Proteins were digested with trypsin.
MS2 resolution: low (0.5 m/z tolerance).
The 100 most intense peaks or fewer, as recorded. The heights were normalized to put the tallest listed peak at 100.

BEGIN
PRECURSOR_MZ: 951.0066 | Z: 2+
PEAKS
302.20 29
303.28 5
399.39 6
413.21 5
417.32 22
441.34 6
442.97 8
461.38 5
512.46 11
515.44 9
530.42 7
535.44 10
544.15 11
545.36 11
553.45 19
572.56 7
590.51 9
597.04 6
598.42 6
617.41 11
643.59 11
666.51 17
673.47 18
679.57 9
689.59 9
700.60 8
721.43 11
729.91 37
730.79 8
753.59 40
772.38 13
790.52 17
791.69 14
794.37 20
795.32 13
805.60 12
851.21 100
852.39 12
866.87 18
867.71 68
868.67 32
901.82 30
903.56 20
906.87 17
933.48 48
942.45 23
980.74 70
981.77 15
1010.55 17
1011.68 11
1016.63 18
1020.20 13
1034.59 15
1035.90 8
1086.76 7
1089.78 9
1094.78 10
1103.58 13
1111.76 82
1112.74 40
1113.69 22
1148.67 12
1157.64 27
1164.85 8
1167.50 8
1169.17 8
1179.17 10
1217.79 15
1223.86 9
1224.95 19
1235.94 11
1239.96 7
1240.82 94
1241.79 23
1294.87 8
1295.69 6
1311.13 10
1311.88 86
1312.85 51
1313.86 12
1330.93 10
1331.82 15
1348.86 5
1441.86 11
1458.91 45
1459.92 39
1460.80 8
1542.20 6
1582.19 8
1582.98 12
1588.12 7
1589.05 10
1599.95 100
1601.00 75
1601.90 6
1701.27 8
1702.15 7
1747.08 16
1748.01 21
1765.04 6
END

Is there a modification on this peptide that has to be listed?
Yes, specifically a heavy SILAC label on K13 and a heavy SILAC label on K16.

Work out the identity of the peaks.
302.20 y(2) | 417.32 y(3) | 553.45 y(4) | 666.51 y(5) | 753.59 y(6) | 867.71 y(7) | 980.74 y(8) | 1111.76 y(9) | 1240.82 y(10) | 1311.88 y(11) | 1458.91 y(12) | 729.91 y(12) 2+ | 1588.12 y(13) | 851.21 y(14) 2+ | 901.82 y(15) 2+ | 590.51 b(5) | 790.52 b(7) | 1034.59 b(9) | 1148.67 b(10) | 1348.86 b(12) | 1599.95 b(14) | 1747.08 b(15) | 399.39 y(3)-H2O | 535.44 y(4)-H2O | 1294.87 y(11)-NH3 | 1441.86 y(12)-NH3 | 572.56 b(5)-H2O | 903.56 b(8)-H2O | 1016.63 b(9)-H2O | 1217.79 b(11)-H2O | 1331.82 b(12)-NH3 | 1582.98 b(14)-NH3 | 868.67 y(7) M+1 | 981.77 y(8) M+1 | 1112.74 y(9) M+1 | 1241.79 y(10) M+1 | 1295.69 y(11)-NH3 M+1 | 1312.85 y(11) M+1 | 1459.92 y(12) M+1 | 1601.00 b(14) M+1 | 1748.01 b(15) M+1

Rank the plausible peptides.
VTLEFAEMLNSIK[+8.0142]DFK[+8.0142], 0.99

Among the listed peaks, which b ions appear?
b5, b7, b9, b10, b12, b14 and b15.

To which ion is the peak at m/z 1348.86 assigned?
The peak at m/z 1348.86 is the ion b(12), which here means the first 12 residues (VTLEFAEMLNSI), charge 1+.